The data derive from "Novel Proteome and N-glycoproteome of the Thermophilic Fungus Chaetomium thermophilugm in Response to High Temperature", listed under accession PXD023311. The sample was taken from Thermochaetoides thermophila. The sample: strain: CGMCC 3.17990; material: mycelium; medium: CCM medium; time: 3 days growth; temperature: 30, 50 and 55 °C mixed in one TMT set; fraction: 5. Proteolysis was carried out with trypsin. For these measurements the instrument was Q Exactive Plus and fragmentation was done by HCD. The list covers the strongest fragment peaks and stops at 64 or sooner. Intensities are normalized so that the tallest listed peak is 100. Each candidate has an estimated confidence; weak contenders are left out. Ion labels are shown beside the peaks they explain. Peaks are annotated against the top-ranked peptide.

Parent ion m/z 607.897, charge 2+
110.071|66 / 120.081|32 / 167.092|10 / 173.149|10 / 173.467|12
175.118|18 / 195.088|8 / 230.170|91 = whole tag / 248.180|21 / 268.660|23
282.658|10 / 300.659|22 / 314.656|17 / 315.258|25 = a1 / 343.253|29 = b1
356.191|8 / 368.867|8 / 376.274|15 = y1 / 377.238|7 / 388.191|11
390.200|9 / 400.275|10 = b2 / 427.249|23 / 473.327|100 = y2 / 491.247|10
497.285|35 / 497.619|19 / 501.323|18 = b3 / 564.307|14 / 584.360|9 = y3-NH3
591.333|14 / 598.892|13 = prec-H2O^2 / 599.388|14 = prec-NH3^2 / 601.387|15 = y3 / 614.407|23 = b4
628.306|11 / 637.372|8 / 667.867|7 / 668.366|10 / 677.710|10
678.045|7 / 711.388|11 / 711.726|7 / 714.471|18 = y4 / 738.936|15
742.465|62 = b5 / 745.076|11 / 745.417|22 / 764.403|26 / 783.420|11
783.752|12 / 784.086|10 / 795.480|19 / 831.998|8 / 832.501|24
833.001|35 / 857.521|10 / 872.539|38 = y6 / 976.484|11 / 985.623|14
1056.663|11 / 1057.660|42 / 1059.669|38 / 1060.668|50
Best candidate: (+229.16)-IGTLQPK(+229.16)
Confidence: very strong
Modifications: a TMT 6/10/11-plex tag on the N-terminus and a TMT 6/10/11-plex tag on K7 | Explained intensity: 36% | Bonds covered: 6 of 6 | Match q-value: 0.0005 | Organism: Chaetomium thermophilum | Stretches of unproven order: none